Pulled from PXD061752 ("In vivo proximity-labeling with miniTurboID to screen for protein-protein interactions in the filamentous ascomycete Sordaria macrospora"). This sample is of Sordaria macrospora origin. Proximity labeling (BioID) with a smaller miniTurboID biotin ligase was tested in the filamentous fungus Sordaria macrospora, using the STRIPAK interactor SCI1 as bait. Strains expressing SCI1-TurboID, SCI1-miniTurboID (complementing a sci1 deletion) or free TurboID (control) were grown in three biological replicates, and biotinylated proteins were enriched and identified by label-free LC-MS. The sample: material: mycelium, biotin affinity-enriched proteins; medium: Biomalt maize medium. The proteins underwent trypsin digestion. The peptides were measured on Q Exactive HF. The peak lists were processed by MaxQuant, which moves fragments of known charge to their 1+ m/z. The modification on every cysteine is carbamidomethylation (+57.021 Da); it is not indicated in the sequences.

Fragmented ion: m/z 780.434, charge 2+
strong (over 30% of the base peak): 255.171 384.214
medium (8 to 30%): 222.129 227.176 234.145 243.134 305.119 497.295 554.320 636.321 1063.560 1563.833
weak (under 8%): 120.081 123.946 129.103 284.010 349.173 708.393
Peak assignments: 234.15 [y2], 349.17 [y3], 636.32 [y6], 1063.56 [y11], 255.17 [b2], 384.21 [b3], 497.30 [b4], 554.32 [b5], 129.10 [y1-H2O], 708.39 [b7-H2O], 227.18 [a2], 243.13 [int. IE]
Suggested sequence: [Formyl]-LIELGATVVSLSDSK
P(correct): 85%
Elemental formula: C68H118N16O25
Matched intensity: 82%
Backbone bonds with an ion: 7 of 14
Species: Sordaria macrospora
Measured neutral mass: 1558.853 Da